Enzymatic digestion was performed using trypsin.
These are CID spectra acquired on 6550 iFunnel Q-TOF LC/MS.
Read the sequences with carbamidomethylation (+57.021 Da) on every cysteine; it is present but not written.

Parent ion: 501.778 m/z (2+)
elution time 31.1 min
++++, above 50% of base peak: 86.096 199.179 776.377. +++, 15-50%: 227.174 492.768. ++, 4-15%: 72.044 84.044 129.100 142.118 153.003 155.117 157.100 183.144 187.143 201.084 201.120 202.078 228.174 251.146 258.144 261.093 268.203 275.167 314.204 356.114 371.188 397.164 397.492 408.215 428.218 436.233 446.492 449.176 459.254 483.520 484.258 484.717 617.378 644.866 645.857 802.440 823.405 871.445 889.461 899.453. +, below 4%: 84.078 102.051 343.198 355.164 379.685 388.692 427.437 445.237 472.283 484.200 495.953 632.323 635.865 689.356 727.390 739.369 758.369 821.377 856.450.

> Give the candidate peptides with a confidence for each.
- LISGELDQK (0.99)

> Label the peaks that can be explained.
E-H2O immonium 84.044, L/I immonium 86.096, y1-H2O 129.100, a2 199.179, b2 227.174, y2-NH3 258.144, y2 275.167, b3 314.204, y7-H2O^2+ 379.685, y7^2+ 388.692, y8-H2O^2+ 436.233, y8^2+ 445.237, parent-H2O^2+ 492.768, y5 632.323, y6 689.356, y7-H2O 758.369, y7 776.377, b8 856.450, y8-H2O 871.445, y8 889.461

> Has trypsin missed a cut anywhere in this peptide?
No site was missed.